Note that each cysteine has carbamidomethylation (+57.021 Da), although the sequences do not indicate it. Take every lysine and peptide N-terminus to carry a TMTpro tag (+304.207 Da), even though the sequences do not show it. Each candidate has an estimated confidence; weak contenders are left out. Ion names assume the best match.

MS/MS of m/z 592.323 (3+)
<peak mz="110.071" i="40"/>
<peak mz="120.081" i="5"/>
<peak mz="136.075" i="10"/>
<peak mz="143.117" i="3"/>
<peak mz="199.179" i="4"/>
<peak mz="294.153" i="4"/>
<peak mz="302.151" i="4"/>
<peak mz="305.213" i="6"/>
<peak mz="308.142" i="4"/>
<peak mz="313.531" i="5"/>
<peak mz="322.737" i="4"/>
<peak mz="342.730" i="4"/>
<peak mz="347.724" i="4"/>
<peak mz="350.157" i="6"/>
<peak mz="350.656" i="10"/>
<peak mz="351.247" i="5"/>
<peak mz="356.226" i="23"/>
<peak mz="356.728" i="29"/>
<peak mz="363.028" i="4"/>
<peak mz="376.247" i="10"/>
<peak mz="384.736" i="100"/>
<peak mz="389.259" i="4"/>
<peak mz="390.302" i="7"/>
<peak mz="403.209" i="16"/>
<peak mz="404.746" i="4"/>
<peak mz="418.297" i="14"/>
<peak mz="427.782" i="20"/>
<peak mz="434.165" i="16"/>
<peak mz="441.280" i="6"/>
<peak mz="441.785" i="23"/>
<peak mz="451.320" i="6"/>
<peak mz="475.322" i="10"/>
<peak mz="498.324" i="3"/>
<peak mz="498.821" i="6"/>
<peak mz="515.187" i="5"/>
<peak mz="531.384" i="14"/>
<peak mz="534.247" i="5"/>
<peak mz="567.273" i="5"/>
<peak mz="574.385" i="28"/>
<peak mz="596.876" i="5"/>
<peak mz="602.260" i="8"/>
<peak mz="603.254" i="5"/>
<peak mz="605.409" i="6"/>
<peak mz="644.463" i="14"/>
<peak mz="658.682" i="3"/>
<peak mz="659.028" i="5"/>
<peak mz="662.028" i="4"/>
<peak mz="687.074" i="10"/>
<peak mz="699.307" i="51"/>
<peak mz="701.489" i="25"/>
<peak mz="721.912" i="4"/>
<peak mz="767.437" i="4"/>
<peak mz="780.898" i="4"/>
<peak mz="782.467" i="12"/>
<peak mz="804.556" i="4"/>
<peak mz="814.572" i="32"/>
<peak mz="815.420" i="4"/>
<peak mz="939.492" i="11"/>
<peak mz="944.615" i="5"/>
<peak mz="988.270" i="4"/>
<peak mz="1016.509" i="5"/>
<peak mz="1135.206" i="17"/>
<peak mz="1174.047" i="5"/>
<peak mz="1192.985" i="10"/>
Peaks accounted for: 434.17 (y3 +HYD); 602.26 (y5 +PA); 699.31 (y6 +P); 350.16 (y6^2+); 418.30 (b1 +L); 531.38 (b2 +I); 644.46 (b3 +L); 701.49 (b4 +G); 814.57 (b5 +L); 390.30 (a1); 302.15 (internal GLM); 403.21 (internal PPAH); 110.07 (imm H); 136.08 (imm Y); 305.21 (whole tag)
Top hit: LILGLMMPPAHYD
P(correct): 0.99
Competing matches: none close
Modifications: only the fixed ones; Matched intensity: 36%; Bond coverage: 8 of 12; Measured neutral mass: 1773.947 Da; Specificity: one end was not made by the enzyme; Stretches of unproven order: P9-A10, H11-D13

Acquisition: Organism of origin: Homo sapiens. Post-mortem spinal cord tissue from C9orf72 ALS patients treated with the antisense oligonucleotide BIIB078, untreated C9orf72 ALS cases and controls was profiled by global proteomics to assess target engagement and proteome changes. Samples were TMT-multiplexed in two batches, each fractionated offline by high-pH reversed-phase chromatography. Conditions of this sample: run type: fraction series; material: spinal cord tissue; extract: high-pH reversed-phase peptide fraction; fraction: 43. Proteins were proteolysed with trypsin. Instrument = Orbitrap Astral; fragmentation = HCD.